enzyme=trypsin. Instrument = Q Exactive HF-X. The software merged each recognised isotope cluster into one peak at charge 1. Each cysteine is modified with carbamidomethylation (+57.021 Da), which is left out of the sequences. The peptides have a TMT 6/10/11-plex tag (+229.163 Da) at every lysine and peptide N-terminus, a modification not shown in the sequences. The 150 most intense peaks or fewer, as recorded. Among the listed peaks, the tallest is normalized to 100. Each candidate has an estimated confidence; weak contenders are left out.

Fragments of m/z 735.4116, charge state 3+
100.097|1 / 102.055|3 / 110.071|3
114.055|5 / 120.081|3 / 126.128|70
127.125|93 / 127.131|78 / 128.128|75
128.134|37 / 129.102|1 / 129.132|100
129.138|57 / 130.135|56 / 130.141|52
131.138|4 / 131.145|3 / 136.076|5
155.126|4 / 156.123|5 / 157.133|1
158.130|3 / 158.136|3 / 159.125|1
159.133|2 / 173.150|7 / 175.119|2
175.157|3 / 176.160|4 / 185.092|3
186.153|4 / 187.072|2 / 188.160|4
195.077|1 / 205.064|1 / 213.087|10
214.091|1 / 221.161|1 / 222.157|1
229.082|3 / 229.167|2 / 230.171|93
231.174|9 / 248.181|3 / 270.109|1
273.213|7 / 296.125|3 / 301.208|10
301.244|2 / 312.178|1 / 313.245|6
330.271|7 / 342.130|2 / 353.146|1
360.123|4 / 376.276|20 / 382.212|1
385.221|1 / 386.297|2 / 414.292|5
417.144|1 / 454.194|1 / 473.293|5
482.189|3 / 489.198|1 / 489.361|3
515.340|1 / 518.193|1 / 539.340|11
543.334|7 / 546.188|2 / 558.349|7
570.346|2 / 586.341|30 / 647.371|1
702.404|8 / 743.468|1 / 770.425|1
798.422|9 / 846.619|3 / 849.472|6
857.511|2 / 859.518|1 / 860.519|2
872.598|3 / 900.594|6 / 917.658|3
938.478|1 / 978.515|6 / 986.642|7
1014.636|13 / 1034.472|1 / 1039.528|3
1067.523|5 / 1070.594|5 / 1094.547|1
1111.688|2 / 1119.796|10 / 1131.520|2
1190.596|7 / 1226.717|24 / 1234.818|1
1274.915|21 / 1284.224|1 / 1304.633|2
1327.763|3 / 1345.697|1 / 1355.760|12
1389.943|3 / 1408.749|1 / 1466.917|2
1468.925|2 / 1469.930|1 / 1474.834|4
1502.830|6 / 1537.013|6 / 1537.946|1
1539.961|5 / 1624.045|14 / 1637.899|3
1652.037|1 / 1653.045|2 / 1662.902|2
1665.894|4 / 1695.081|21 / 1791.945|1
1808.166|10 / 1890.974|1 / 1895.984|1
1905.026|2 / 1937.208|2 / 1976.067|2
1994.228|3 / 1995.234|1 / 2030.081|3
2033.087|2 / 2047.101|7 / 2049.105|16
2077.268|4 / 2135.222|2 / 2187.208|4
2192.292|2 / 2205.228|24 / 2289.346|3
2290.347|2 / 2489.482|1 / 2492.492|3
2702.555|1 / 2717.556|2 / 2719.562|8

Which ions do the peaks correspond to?
y(1) (376.28); y(2) (539.34); y(3) (702.40); y(4) (849.47); y(5) (978.52); y(7) (1190.60); y(8) (1304.63); b(1) (301.21); b(2) (414.29); b(3) (543.33); b(4) (900.59); b(5) (1014.64); b(6) (1111.69); b(7) (1226.72); b(8) (1355.76); b(9) (1502.83); b(10) (1665.89); a(1) (273.21); a(2) (386.30); a(3) (515.34); a(4) (872.60); a(5) (986.64); a(8) (1327.76); a(9) (1474.83); a(10) (1637.90); int PDE (342.13); int PDEF (489.20); E immonium (102.06); F immonium (120.08); Y immonium (136.08); intact tag (230.17); reporter (126.13); reporter (127.13); reporter (127.13); reporter (128.13); reporter (128.13); reporter (129.13); reporter (129.14); reporter (130.14); reporter (130.14); reporter (131.14); reporter (131.15); intact tag isotope (231.17)

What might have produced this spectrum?
ALEKNPDEFYYK
Match confidence: confident